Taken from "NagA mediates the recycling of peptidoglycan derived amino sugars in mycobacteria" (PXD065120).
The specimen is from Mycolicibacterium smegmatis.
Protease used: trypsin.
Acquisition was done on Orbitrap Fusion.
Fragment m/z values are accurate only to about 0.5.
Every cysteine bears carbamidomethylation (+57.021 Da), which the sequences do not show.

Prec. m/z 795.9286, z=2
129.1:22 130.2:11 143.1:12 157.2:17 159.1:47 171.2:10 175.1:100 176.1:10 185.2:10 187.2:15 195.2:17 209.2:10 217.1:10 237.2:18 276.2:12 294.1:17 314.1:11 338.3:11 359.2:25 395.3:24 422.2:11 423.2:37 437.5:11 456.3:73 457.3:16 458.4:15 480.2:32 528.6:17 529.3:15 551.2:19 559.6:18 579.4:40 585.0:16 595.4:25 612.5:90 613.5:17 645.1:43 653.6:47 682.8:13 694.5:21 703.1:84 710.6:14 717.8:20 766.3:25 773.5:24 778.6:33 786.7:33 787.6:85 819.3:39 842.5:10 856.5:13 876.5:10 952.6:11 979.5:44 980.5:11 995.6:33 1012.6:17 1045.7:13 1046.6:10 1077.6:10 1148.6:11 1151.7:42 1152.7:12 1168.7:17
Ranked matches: {"GEVHGVWVDRPLAR": 0.99}
Mods: none | Molecular formula: C71H111N23O19 | Matched intensity: 54% | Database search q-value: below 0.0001 | Protein match: Alpha-1,4-glucan:maltose-1-phosphate maltosyltransferase (glgE, Q9RP48) | Position in protein: 213-226 | Precursor neutral mass: 1589.843 Da
What each peak is: y1-H2O = 157.2; y1 = 175.1; b2 = 187.2; y3 = 359.2; a4 = 395.3; b4 = 423.2; y4 = 456.3; y4 isotope = 457.3; b5 = 480.2; b6 = 579.4; y10++ = 585.0; y5-NH3 = 595.4; y5 = 612.5; y5 isotope = 613.5; y11++ = 653.6; y12++ = 703.1; p-H2O++ = 786.7; b9 = 979.5; b9 isotope = 980.5; y8-NH3 = 995.6; y8 = 1012.6; y10-NH3 = 1151.7; y10-NH3 isotope = 1152.7; y10 = 1168.7